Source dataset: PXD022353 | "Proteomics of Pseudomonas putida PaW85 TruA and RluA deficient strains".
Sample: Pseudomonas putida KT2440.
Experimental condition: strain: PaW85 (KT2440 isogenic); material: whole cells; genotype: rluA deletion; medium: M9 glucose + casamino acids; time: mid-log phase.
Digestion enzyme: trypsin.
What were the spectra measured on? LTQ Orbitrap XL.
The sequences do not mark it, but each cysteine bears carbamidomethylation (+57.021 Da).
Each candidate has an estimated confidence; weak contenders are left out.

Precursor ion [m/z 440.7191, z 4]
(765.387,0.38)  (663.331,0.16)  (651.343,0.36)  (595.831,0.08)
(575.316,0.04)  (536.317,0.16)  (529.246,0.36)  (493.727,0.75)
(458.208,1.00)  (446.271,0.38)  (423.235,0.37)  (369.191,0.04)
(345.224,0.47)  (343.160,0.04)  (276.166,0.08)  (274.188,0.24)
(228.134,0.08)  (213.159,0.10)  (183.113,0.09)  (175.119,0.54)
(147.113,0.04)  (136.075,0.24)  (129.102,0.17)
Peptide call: RPDFFHDAAQETAVR
Conf.: very strong
Mods: none
Calculated mass: 1758.8438 Da
Matched intensity: 64%
Protein: Cell division protein ZapE (zapE, Q88NA0)
Measured neutral mass: 1758.847 Da
Fragment ions: 458.21 -> b7++, 493.73 -> b8++, 175.12 -> y1, 345.22 -> y3, 446.27 -> y4, 529.25 -> b9++, 274.19 -> y2, 663.33 -> b5, 575.32 -> y5, 369.19 -> b3